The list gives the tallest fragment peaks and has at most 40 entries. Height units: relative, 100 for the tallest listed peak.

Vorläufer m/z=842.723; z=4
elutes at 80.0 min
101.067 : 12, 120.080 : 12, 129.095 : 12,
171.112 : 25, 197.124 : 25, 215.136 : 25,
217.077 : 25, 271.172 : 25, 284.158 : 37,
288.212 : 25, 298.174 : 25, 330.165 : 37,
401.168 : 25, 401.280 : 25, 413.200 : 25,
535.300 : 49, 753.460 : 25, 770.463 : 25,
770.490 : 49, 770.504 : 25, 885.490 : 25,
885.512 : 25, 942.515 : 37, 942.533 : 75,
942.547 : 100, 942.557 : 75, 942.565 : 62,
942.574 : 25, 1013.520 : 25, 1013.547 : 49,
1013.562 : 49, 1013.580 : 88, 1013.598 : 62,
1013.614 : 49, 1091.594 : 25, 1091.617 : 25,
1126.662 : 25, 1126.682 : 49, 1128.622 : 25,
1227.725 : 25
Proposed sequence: GKSDLITVAVEPTDSPVIAQALAGEELKPGPHK, possible
Observed mass: 3366.863 Da
Peak identities: 535.300: y(5)+, 885.512: b(9)+, 1091.594: y(10)+

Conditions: The digest was prepared with trypsin. Spectra were acquired on TripleTOF 5600.